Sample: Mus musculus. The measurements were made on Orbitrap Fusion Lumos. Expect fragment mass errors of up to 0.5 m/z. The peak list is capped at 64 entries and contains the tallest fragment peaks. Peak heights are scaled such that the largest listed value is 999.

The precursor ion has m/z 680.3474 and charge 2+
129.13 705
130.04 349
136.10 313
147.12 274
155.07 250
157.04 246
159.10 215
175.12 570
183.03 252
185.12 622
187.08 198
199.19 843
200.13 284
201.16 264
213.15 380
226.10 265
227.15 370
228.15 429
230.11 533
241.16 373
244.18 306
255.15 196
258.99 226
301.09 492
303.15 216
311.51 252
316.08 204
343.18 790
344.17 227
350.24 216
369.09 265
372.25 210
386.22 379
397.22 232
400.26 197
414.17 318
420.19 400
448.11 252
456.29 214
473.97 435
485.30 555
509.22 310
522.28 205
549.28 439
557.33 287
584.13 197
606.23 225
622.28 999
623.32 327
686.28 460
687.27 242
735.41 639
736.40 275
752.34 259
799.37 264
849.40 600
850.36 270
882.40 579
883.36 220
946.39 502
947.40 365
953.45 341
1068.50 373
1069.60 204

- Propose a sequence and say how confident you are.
  INDAFLHVM(+15.99)QR
Assignment confidence: 0.99

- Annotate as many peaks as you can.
  157.04,y1-H2O+
175.12,y1+
228.15,b2+
303.15,y2+
343.18,b3+
386.22,a4+
397.22,b4-NH3+
400.26,y6++
414.17,b4+
473.97,y7++
509.22,y8++
549.28,y4+
686.28,y5+
687.27,y5+ M+1
799.37,y6+
946.39,y7+
947.40,y7+ M+1

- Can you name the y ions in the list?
  y1, y2, y4, y5, y6, y7 and y8.

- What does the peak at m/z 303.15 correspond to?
  m/z 303.15, ion y2+, the last 2 residues (QR), charge 1+.

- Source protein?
  Quinone oxidoreductase-like protein 2 (Cryzl2, Q3UNZ8), residues 329 to 339.